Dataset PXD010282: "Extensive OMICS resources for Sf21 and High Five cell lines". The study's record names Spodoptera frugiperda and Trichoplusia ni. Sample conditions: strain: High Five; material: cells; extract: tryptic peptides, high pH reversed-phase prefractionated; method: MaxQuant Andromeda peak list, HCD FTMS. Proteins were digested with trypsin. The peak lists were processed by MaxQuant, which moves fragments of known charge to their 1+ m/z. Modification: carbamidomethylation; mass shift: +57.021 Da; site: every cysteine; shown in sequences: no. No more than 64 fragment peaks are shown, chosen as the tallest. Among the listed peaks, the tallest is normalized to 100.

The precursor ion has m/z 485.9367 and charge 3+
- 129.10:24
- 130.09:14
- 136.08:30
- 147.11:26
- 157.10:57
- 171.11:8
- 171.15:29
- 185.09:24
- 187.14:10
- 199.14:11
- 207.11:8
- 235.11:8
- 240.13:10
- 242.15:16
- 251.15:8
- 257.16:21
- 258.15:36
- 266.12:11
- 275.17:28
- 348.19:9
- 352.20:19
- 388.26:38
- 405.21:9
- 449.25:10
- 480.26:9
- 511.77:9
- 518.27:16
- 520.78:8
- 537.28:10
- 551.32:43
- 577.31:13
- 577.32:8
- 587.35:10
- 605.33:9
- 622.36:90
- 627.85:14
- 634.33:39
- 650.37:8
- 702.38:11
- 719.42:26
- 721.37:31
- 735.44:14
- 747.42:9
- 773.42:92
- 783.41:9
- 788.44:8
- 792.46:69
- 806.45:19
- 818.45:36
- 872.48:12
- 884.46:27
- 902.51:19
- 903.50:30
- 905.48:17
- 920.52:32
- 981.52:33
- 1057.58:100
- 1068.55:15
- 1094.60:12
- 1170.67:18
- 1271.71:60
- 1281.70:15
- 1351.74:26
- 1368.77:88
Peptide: SPTLHQGIAYLQK
Confidence: almost certain, 99%
Chemical formula: C66H106N18O19; Monoisotopic mass: 1454.7882 Da; Error: +0.1 ppm; Explained intensity: 72%; Observed mass: 1454.788 Da
Fragment matches:
- 1057.58: y9
- 622.36: y5
- 1368.77: y12
- 792.46: y7
- 1271.71: y11
- 157.10: a2
- 551.32: y4
- 634.33: internal PTLHQG
- 388.26: y3
- 258.15: a3
- 920.52: y8
- 721.37: b7
- 903.50: y8-NH3
- 136.08: imm. Y
- 275.17: y2
- 147.11: y1
- 1351.74: y12-NH3
- 185.09: b2
- 129.10: y1-H2O
- 257.16: y2-H2O
- 352.20: internal TLH
- 1170.67: y10
- 905.48: b9
- 518.27: b5-H2O
- 242.15: internal LQ
- 1068.55: b10
- 735.44: y6
- 130.09: y1-NH3
- 627.85: y11-NH3^2+
- 577.31: internal PTLHQ
- 266.12: internal HQ
- 449.25: internal PTLH
- 480.26: p-NH3^3+
- 605.33: y5-NH3
- 405.21: internal YLQ
- 348.19: internal IAY
- 251.15: internal LH
- 207.11: internal AY-CO
- 520.78: y9-NH3^2+
- 235.11: internal AY
- 171.11: internal GI